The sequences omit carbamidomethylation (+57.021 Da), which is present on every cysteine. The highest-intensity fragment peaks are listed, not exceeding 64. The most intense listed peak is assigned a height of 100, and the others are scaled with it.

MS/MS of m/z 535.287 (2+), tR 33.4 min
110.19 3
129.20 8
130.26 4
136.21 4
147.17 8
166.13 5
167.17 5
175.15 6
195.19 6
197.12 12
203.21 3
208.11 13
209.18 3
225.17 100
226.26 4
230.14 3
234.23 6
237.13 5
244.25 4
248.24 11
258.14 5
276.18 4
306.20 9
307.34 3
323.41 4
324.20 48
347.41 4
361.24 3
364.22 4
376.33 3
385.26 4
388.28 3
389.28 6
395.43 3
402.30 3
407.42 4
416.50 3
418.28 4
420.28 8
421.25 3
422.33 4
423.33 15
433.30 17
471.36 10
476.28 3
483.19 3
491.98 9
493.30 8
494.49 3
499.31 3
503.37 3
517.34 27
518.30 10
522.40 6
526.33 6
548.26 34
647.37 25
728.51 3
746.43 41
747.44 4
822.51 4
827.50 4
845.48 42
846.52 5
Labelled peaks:
y1: 147.17
y2: 248.24
y3: 376.33
y4: 433.30
y5: 548.26
y6: 647.37
y7: 746.43
y8: 845.48
y9^2: 491.98
b2: 225.17
b3: 324.20
b4: 423.33
b5: 522.40
b8: 822.51
y1-H2O: 129.20
y7-H2O: 728.51
y8-H2O: 827.50
b2-NH3: 208.11
b3-H2O: 306.20
a2: 197.12
immonium H: 110.19
y7 M+1: 747.44
y8 M+1: 846.52
Sequence: SHVVVN(deam)GQTK (high, 99%)
Mods: deamidation on N6
Chemical formula: C45H76N14O16
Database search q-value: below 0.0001
Precursor neutral mass: 1068.559 Da

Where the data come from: This sample is of Salmonella phage SPN3US origin. Conditions of this sample: material: cells; medium: M9CA medium with glucose. enzyme=trypsin. Data were collected on Orbitrap Fusion Lumos. Low-resolution MS/MS; allow 0.5 m/z on fragment masses.